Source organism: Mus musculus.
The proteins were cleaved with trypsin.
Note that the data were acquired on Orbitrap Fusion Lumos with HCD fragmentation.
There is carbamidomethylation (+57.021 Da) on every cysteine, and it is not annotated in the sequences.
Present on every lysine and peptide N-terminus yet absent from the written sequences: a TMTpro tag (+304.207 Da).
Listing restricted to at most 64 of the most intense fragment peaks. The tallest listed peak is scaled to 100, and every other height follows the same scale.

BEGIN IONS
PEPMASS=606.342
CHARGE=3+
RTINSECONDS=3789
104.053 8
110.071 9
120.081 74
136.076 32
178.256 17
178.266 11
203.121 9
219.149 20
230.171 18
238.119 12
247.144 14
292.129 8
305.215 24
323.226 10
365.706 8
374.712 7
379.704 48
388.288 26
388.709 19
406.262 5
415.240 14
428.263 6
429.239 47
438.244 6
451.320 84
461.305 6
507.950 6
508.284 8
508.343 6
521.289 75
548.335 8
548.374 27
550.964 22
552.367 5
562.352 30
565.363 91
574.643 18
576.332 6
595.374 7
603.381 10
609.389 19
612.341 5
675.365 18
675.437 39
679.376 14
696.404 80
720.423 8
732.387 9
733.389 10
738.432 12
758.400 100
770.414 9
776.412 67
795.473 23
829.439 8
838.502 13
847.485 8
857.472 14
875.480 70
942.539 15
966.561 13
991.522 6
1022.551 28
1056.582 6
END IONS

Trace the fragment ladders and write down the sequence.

Precursor at m/z 606.342 and 3+, hence neutral mass 1816.004 Da.

y ions read from the C-terminal end; the starting point is water plus a proton (19.018):
y1 451.320: +432.302 = K(+304.21)
y2 565.363: +114.043 = N
y3 696.404: +131.041 = M
y4 795.473: +99.069 = V
y5 942.539: +147.066 = F
How far from the last y ion to MH+? 874.47 = a gap, left open

With a proton (1.007) as the starting point, the b ladder from the N-terminus reads:
b1 406.262: +405.255 = T with the terminal +304.21
b2 521.289: +115.027 = D
b4 675.365: +154.076 = a gap that could be G + P
b5 776.412: +101.047 = T
b6 875.480: +99.068 = V
b7 1022.551: +147.071 = F

What the steps support is TD<gap 154.076>TVFVMNK; they leave the rest open.

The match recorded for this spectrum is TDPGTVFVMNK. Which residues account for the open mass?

PG accounts for the 154.076 gap (calc. 154.074).
The peptide's calculated mass is 1816.005 Da.

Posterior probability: 0.99
Fragment assignments: y1 = 451.320; y2 = 565.363; y3 = 696.404; y4 = 795.473; y5 = 942.539; b1 = 406.262; b2 = 521.289; b4 = 675.365; b5 = 776.412; b6 = 875.480; b7 = 1022.551; y2-NH3 = 548.335; y3-NH3 = 679.376; b5-H2O = 758.400; b6-H2O = 857.472; a6 = 847.485; int. VF-CO = 219.149; int. VF = 247.144; Imm-M = 104.053; Imm-F = 120.081; whole tag = 305.215